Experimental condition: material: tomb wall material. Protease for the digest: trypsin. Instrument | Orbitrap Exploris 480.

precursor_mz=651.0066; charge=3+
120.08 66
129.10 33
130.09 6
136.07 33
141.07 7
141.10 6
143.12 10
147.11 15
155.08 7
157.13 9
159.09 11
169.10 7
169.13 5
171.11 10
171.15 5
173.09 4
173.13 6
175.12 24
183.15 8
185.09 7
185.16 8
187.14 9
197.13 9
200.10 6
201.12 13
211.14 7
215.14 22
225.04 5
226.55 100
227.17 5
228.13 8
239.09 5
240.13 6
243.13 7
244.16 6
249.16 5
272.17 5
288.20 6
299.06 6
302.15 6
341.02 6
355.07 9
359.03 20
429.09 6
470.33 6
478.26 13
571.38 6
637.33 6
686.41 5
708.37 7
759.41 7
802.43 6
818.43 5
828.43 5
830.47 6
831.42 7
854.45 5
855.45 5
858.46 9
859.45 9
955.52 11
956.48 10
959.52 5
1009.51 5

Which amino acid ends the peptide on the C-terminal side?
It is lysine (K).

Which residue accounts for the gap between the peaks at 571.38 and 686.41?
Taking the difference yields 115.03, in agreement with aspartate (D), residue mass 115.03.

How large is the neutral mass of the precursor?
M = (m/z − 1.00728) × 3 = 1949.998 Da.

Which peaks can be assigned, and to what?
147.11  y1 +K
187.14  y3 2+ +II
470.33  y4 +P
571.38  y5 +T
686.41  y6 +D
858.46  y8 +GD
955.52  y9 +P
478.26  y9 2+
243.13  b2 +EL
129.10  y1-H2O
130.09  y1-NH3
831.42  b7-H2O
215.14  a2
302.15  internal FPG
120.08  imm. F
136.07  imm. Y

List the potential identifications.
ELLSKYDFPGDDTPIIK
ID confidence: 0.99